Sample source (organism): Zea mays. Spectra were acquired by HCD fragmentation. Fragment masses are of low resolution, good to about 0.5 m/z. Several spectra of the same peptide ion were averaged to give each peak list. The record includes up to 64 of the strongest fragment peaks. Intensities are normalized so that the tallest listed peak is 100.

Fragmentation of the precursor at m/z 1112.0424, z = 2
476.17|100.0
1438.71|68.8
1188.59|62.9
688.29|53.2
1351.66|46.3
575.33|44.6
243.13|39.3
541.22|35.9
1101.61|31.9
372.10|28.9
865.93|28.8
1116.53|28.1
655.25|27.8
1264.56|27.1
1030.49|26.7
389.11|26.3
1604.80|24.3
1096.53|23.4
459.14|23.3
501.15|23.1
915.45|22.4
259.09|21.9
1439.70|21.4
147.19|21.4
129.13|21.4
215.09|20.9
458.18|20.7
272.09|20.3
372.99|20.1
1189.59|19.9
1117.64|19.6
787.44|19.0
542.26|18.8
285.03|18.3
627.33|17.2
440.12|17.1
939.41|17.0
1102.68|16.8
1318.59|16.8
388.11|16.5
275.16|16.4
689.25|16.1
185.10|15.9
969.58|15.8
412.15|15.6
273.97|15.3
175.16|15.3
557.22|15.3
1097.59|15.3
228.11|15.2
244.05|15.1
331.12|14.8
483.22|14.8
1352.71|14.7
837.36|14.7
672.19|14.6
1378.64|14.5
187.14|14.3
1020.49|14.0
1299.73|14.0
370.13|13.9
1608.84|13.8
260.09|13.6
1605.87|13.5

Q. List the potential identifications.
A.
  LEEENGLSYSADQVLVSNGAK [0.99]

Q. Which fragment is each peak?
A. y1 147.19, a2 215.09, b2 243.13, y3 275.16, b3 372.10, y4 389.11, y5-H2O 458.18, y5-NH3 459.14, y5 476.17, b4-H2O 483.22, b4 501.15, y6-H2O 557.22, y6 575.33, b6-NH3 655.25, b6 672.19, y7 688.29, y7 M+1 689.25, y8 787.44, y9 915.45, y10 1030.49, y11 1101.61, y11 M+1 1102.68, y12 1188.59, y12 M+1 1189.59, y13 1351.66, y13 M+1 1352.71, y14 1438.71, y14 M+1 1439.70, y16 1608.84